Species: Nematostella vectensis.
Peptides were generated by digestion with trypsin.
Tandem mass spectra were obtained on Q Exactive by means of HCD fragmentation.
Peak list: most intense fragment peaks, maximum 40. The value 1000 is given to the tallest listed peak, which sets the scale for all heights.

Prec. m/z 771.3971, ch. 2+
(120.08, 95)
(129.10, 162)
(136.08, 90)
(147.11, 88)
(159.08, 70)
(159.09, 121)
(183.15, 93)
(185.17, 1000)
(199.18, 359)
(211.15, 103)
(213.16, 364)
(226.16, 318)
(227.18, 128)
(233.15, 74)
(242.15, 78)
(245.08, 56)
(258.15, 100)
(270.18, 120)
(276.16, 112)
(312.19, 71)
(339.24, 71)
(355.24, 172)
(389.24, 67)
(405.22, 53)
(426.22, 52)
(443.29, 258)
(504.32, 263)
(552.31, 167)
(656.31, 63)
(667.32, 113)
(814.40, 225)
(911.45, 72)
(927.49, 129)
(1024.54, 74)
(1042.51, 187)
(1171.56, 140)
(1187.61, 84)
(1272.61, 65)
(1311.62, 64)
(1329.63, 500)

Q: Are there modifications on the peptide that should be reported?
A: None.

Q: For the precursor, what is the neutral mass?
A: Applying (m/z − 1.00728) × 2 yields 1540.780 Da.

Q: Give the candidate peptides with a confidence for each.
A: VLGTEDLFDYIEK (99%)

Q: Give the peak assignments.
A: Imm-F 120.08, y1-H2O 129.10, Imm-Y 136.08, y1 147.11, GT internal 159.08, a2 185.17, b2 213.16, ED internal 245.08, y2-H2O 258.15, b3 270.18, y2 276.16, y3 389.24, y4 552.31, y11-H2O²⁺ 656.31, y6 814.40, y7 927.49, y8 1042.51, y9 1171.56, y10 1272.61, y11-H2O 1311.62, y11 1329.63

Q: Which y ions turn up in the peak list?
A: y1, y2, y3, y4, y6, y7, y8, y9, y10 and y11.